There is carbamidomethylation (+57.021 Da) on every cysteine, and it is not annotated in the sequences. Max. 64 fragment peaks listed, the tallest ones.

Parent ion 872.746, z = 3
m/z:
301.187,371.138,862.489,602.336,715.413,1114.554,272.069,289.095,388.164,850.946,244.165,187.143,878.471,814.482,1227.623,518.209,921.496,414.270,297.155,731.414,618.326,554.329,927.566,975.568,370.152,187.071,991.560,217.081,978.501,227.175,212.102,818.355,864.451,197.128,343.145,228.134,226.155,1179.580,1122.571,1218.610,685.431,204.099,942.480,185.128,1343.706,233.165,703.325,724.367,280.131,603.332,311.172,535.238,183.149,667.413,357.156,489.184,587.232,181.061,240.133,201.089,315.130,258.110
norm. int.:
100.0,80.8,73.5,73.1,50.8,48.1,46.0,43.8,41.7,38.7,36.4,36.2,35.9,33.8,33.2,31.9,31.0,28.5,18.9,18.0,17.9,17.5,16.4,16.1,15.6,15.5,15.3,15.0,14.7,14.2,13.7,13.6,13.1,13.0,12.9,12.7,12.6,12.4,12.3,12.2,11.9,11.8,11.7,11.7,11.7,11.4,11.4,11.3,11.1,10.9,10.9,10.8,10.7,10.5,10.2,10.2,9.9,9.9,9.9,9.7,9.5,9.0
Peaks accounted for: 217.08 = int. DT; 226.16 = y2-H2O; 244.17 = y2; 272.07 = b2-NH3; 289.10 = b2; 301.19 = y3; 370.15 = b3-H2O; 371.14 = b3-NH3; 388.16 = b3; 414.27 = y4; 518.21 = b4-NH3; 535.24 = b4; 602.34 = y6; 703.33 = b6-H2O; 715.41 = y7; 818.36 = b7-H2O; 862.49 = y8; 975.57 = y9; 1343.71 = y13-CH4SO
Top candidate: QCVFSVDTSNAGNNM(ox)LFIGMIGPK [0.80] / QCVFSVDTSNAGNNMLFIGM(ox)IGPK [0.05]
Observed mass: 2615.216 Da

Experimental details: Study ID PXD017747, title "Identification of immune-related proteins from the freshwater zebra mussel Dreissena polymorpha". Organism(s): Dreissena polymorpha. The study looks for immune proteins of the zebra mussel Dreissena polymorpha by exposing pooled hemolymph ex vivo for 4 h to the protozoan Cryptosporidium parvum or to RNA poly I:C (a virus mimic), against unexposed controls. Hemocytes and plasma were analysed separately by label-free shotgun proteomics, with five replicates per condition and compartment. The digest was prepared with trypsin. The experiment used Q Exactive HF as its mass spectrometer.